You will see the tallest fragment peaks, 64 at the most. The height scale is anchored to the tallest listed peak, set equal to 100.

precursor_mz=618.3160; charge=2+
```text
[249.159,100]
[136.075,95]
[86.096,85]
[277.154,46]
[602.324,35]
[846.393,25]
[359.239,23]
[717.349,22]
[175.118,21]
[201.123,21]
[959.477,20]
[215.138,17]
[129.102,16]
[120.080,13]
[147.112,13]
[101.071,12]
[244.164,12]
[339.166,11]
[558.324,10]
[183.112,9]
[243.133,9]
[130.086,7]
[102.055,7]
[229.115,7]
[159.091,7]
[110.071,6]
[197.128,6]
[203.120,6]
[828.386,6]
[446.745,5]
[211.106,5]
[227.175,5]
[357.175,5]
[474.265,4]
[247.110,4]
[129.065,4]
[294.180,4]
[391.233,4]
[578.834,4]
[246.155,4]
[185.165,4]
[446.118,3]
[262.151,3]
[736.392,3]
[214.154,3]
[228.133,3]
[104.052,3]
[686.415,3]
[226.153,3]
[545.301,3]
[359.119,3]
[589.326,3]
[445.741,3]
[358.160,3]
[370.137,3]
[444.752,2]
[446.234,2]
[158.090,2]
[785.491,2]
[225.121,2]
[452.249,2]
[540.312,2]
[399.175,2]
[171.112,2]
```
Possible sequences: {"LYIEDGADIAR": "99%"}
PTMs: none | Elemental formula: C54H86N14O19 | Precursor error: -1.6 ppm | Cleavages seen: 9 of 10 | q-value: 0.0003 | Measured neutral mass: 1234.617 Da | Order taken from the database: L1-Y2
Peak assignments:
86.096 imm L/I
101.071 internal-GA-CO
102.055 imm E
129.065 internal-GA
136.075 imm Y
158.090 y1-NH3
175.118 y1
215.138 internal-IE-CO
225.121 internal-IE-H2O
243.133 internal-IE
246.155 y2
249.159 a2
277.154 b2
357.175 internal-GADI
358.160 internal-IED
359.119 internal-DGAD
359.239 y3
474.265 y4
545.301 y5
602.324 y6
717.349 y7
828.386 y8-H2O
846.393 y8
959.477 y9

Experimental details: Protein digestion was performed with trypsin. The mass spectrometer used was Q Exactive, with HCD as the fragmentation method.